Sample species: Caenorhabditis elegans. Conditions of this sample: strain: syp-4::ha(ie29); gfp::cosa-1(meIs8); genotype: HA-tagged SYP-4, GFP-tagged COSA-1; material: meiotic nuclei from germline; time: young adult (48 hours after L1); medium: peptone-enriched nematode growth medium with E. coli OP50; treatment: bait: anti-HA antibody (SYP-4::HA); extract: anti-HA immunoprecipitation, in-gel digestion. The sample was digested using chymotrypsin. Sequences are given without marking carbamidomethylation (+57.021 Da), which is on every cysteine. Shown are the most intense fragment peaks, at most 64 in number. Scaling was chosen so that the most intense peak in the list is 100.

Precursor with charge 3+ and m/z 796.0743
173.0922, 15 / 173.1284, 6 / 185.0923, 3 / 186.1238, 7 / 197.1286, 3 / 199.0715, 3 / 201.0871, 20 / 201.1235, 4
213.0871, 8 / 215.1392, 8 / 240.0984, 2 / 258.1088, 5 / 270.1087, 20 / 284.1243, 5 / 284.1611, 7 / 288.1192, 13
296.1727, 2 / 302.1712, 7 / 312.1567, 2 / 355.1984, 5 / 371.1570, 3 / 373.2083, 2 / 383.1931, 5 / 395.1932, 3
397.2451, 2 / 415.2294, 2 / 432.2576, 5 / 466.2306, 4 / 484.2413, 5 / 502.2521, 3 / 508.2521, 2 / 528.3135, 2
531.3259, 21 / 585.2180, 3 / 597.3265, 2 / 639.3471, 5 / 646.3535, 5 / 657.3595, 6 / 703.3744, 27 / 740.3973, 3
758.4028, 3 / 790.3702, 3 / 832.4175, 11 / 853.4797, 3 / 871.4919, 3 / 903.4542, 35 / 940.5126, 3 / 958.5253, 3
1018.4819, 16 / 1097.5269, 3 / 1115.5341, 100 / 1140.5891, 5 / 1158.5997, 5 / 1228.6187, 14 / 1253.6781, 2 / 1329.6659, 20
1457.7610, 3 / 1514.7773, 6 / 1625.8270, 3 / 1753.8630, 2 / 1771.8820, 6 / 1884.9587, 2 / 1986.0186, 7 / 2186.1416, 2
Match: AESITIEQGKTLPDAEGDVSRGL (confident, 99%)
Mods: none
Chemical formula: C100H168N28O39
Explained intensity: 88%
Bond coverage: 17 of 22
From protein: Probable methylmalonate-semialdehyde/malonate-semialdehyde dehydrogenase [acylating], mitochondrial (alh-8, P52713)
Protein positions: 110-132
Assigned peaks: 432.2576 -> y4, 531.3259 -> y5, 646.3535 -> y6, 703.3744 -> y7, 832.4175 -> y8, 903.4542 -> y9, 1018.4819 -> y10, 1115.5341 -> y11, 1228.6187 -> y12, 1329.6659 -> y13, 1457.7610 -> y14, 1514.7773 -> y15, 1771.8820 -> y17, 1884.9587 -> y18, 1986.0186 -> y19, 2186.1416 -> y21, 201.0871 -> b2, 288.1192 -> b3, 502.2521 -> b5, 1158.5997 -> b11, 415.2294 -> y4-NH3, 1097.5269 -> y11-H2O, 1625.8270 -> y16-NH3, 1753.8630 -> y17-H2O, 270.1087 -> b3-H2O, 383.1931 -> b4-H2O, 484.2413 -> b5-H2O, 597.3265 -> b6-H2O, 1140.5891 -> b11-H2O, 1253.6781 -> b12-H2O, 173.0922 -> a2, 173.1284 -> int. SI-CO, 185.0923 -> int. PD-CO, 186.1238 -> int. GK, 197.1286 -> int. IT-H2O, 201.1235 -> int. SI, 213.0871 -> int. PD, 215.1392 -> int. IT, 240.0984 -> int. EQ-H2O, 258.1088 -> int. EQ, 284.1243 -> int. PDA, 284.1611 -> int. SIT-H2O, 302.1712 -> int. SIT, 585.2180 -> int. PDAEGD